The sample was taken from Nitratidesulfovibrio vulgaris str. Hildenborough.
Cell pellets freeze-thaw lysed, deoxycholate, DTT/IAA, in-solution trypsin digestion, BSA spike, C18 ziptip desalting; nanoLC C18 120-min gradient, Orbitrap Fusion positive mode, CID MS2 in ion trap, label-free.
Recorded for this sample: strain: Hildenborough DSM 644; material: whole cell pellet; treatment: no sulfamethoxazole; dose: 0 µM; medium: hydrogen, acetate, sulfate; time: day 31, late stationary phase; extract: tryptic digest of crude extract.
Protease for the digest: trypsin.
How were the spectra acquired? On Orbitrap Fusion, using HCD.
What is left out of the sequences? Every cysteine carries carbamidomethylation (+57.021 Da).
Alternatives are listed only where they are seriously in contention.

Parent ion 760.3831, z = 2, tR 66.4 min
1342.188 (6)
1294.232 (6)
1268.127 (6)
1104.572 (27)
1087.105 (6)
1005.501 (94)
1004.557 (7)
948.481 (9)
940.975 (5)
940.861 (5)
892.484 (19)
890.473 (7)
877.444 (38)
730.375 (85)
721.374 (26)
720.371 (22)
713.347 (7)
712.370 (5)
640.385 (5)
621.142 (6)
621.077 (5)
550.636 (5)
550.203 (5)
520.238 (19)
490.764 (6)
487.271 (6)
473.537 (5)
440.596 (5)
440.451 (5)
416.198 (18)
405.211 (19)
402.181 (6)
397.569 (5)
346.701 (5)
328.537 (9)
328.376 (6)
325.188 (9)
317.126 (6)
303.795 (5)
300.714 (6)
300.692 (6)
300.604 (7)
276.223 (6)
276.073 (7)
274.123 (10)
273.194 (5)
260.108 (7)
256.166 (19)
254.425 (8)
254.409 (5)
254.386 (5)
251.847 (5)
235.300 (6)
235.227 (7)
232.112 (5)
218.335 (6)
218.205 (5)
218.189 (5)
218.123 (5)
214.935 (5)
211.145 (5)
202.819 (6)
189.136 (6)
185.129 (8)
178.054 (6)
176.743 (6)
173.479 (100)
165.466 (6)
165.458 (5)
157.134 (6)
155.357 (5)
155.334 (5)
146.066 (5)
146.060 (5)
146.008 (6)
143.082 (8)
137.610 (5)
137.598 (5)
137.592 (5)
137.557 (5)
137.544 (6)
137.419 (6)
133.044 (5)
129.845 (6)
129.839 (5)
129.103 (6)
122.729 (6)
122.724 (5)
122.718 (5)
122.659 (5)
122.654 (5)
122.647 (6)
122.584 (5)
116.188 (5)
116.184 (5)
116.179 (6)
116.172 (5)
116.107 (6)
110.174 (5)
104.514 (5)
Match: AALCVGAFPLDNSGK (prob. 0.99)
PTMs: only the fixed ones
Elemental formula: C66H106N18O21S
Matched intensity: 36%
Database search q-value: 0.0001
From protein: Periplasmic [NiFe] hydrogenase large subunit (hysA, Q72AS3)
Peaks accounted for: {"129.103": "y1-H2O", "133.044": "imm. C(cam)", "143.082": "b2", "256.166": "b3", "405.211": "y4", "416.198": "b4", "520.238": "y5", "712.370": "y7-H2O", "713.347": "y7-NH3", "730.375": "y7", "877.444": "y8", "948.481": "y9", "1005.501": "y10", "1104.572": "y11"}